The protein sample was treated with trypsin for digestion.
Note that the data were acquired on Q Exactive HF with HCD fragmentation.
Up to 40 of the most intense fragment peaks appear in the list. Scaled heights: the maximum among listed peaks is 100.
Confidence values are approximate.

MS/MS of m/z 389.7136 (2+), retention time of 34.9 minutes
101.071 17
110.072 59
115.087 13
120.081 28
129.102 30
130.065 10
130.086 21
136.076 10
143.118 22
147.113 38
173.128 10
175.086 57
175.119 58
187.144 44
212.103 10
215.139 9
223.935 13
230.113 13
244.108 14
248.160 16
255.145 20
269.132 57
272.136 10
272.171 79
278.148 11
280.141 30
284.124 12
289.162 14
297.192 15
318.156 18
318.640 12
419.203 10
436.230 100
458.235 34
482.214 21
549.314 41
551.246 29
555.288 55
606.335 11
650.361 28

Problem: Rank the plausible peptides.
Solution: GATLFNR
Probability: 0.99

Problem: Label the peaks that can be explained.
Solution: 436.230 -> y3, 175.119 -> y1, 549.314 -> y4, 650.361 -> y5, 120.081 -> imm(F), 101.071 -> a2, 289.162 -> y2, 230.113 -> b3, 212.103 -> b3-H2O, 419.203 -> y3-NH3, 272.136 -> y2-NH3

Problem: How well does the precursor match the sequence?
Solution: m/z calculated: 389.7139. Resulting error: -0.9 ppm.

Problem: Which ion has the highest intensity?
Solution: Identity of m/z 436.230: y3 - the last 3 residues (FNR), charge 1+.

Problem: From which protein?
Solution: Cytochrome c6, chloroplastic (PETJ, Q93VA3, Arabidopsis thaliana), residues 78 to 84 (other genes whose proteins hold it: 4).

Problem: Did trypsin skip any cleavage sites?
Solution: None.